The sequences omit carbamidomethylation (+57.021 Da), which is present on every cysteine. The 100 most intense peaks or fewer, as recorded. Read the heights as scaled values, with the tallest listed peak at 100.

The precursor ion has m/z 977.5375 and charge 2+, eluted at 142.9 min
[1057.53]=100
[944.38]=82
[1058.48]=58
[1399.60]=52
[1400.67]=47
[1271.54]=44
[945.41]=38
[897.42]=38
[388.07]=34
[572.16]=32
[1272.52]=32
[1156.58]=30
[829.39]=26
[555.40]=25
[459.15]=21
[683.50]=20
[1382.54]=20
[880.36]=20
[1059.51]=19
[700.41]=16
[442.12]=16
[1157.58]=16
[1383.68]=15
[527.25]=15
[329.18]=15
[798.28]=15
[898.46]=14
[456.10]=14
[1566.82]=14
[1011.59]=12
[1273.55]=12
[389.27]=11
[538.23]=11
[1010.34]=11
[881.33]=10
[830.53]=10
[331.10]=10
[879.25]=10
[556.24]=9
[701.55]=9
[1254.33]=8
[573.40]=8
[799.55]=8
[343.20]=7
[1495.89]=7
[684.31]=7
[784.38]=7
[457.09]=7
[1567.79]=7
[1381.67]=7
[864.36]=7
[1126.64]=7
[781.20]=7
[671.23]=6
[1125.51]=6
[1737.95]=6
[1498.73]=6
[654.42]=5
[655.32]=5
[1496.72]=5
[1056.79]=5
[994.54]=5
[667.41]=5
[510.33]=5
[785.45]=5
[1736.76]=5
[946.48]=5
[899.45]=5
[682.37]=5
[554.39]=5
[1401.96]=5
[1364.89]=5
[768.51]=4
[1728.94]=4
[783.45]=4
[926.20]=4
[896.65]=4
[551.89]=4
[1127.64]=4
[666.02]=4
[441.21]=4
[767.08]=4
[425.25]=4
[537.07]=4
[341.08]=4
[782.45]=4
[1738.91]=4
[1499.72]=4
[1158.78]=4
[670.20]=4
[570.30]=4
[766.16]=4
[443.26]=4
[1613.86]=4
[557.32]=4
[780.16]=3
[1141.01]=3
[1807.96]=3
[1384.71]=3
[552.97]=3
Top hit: LINDVQDVLDEQLAGLAK
Confidence: confident
Modifications: none
Elemental formula: C85H144N22O30
Theoretical neutral mass: 1953.0419 Da
Bonds covered: 15 of 17
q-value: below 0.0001
Annotated peaks:
331.10,y3
341.08,b3
388.07,y4
389.27,y4 iso1
441.21,y5-H2O
442.12,y5-NH3
443.26,y5-NH3 iso1
456.10,b4
459.15,y5
527.25,a5
538.23,b5-NH3
555.40,b5 or y6-NH3
572.16,y6
682.37,y7-H2O
700.41,y7 or y13^2
781.20,b7-NH3
798.28,b7
829.39,y8
830.53,y8 iso1
864.36,y16^2
879.25,b8-H2O
880.36,b8-NH3
881.33,b8-NH3 iso1
897.42,b8
898.46,b8 iso1
944.38,y9
945.41,y9 iso1
1010.34,b9
1057.53,y10
1058.48,y10 iso1
1125.51,b10
1156.58,y11
1157.58,y11 iso1
1271.54,y12
1272.52,y12 iso1
1381.67,y13-H2O
1382.54,b12
1383.68,b12 iso1
1399.60,y13
1400.67,y13 iso1
1498.73,y14
1499.72,y14 iso1
1566.82,b14
1567.79,b14 iso1
1613.86,y15
1736.76,b16
1737.95,b16 iso1
1807.96,b17

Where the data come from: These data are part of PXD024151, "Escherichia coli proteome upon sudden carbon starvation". The sample was sourced from Escherichia coli. The study compares the proteome of Escherichia coli in exponential growth in LB with cells that were suddenly shifted to carbon-free M9 salts for 4 hours. Each condition has two biological replicates, analysed label-free. Recorded for this sample: material: cells. enzyme=trypsin. Acquired on LTQ Orbitrap Elite with CID. Fragments were measured at unit resolution, so match them within 0.5 m/z.